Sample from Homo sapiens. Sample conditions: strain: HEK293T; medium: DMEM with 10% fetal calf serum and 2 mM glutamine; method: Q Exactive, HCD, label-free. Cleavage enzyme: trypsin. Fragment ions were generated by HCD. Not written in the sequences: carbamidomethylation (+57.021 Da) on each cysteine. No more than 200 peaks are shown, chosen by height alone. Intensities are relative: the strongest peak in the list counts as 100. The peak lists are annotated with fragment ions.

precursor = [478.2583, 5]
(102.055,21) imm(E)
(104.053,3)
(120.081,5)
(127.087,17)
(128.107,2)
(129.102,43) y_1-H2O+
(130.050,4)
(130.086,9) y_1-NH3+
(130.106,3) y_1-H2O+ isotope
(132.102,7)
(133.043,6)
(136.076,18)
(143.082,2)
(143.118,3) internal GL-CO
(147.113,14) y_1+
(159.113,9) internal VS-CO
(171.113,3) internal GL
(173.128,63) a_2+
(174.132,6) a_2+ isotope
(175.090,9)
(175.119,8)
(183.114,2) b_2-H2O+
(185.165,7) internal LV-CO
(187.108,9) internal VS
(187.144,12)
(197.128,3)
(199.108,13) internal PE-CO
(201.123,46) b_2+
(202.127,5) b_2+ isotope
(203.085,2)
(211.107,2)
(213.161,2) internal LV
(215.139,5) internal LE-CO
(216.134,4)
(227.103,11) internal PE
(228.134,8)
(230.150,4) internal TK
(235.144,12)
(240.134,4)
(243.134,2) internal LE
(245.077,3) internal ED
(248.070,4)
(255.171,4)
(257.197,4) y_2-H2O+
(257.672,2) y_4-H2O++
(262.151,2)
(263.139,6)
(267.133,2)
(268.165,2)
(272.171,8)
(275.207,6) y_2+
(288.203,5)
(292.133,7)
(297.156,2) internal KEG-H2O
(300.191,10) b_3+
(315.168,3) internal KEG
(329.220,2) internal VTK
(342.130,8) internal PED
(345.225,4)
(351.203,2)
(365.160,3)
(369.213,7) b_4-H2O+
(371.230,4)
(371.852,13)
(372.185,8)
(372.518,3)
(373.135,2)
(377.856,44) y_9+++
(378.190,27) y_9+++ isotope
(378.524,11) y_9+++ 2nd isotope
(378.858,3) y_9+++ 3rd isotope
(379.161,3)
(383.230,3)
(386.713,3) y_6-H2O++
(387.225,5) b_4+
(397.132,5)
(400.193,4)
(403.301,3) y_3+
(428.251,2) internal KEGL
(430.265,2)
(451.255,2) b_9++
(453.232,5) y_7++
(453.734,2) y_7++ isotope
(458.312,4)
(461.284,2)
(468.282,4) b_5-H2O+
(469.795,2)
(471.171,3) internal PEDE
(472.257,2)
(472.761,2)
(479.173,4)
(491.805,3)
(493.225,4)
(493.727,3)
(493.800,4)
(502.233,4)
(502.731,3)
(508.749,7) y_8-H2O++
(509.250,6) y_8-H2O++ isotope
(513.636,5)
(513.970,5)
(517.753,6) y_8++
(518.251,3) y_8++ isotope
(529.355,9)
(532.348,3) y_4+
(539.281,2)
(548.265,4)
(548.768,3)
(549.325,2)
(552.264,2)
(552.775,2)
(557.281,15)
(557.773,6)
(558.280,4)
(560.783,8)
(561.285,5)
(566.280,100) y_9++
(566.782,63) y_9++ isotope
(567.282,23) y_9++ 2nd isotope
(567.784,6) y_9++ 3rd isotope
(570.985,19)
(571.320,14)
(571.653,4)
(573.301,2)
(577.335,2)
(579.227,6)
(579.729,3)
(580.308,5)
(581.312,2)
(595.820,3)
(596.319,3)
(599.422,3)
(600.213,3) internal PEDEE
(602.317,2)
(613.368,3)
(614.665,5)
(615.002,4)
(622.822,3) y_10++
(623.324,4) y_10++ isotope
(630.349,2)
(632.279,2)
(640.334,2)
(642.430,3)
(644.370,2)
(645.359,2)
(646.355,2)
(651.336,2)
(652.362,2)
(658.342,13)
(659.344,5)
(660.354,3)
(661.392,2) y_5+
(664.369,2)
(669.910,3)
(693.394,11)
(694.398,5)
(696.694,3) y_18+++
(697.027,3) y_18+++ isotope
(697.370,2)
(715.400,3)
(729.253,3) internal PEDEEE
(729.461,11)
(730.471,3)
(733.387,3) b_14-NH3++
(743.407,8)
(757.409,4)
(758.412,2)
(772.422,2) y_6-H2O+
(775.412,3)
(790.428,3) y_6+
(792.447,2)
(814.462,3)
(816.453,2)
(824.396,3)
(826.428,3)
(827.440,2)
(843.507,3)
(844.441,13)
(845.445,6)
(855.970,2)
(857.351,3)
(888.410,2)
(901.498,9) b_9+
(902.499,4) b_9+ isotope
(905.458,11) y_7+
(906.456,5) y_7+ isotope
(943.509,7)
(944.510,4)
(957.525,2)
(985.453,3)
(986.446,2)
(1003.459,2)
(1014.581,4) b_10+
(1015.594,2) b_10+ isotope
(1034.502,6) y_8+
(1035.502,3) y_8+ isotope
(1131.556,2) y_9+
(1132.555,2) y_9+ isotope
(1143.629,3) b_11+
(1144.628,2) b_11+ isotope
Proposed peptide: SLVSVTKEGLELPEDEEEKKK [confident]
Elemental formula: C103H175N25O39
Calculated monoisotopic mass: 2386.2479 Da
Precursor error: +3.0 ppm
Neutral mass: 2386.255 Da
Order not fixed by the main ion series: S1-L2, V5-G9